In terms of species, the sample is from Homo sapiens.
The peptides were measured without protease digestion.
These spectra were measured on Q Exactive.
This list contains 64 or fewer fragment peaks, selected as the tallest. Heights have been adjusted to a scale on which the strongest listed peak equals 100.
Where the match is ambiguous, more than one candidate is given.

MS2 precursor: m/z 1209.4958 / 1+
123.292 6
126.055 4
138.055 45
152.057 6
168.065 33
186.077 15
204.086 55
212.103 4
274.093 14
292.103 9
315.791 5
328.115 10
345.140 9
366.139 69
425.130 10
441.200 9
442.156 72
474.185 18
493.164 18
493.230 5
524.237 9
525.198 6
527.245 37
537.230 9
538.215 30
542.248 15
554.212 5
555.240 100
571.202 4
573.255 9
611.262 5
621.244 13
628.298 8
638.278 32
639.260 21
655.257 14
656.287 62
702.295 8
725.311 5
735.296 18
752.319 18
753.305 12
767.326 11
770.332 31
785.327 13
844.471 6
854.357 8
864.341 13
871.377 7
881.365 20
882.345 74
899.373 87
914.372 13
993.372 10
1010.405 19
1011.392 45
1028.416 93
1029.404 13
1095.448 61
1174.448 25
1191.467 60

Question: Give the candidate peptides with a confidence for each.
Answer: NPDDITNEEY (99%)

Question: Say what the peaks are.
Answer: 212.10 [b2], 328.12 [internal PDD], 345.14 [internal TNE], 441.20 [internal PDDI], 442.16 [b4], 474.19 [internal TNEE], 527.25 [a5], 537.23 [b5-18], 538.22 [b5-17], 542.25 [internal PDDIT], 554.21 [y4], 555.24 [b5], 638.28 [b6-18], 639.26 [b6-17], 655.26 [y5], 656.29 [b6], 752.32 [b7-18], 753.31 [b7-17], 770.33 [b7], 871.38 [a8], 881.37 [b8-18], 882.35 [b8-17], 899.37 [b8], 1010.41 [b9-18], 1011.39 [b9-17], 1028.42 [b9], 1095.45 [y9]

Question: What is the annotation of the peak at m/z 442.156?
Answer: For m/z 442.156, the assignment is b4: the first 4 residues (NPDD), charge 1+.

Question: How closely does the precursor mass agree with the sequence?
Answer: Calc. m/z 1209.4906, error +4.3 ppm.

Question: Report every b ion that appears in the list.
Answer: b2, b4, b5, b6, b7, b8 and b9.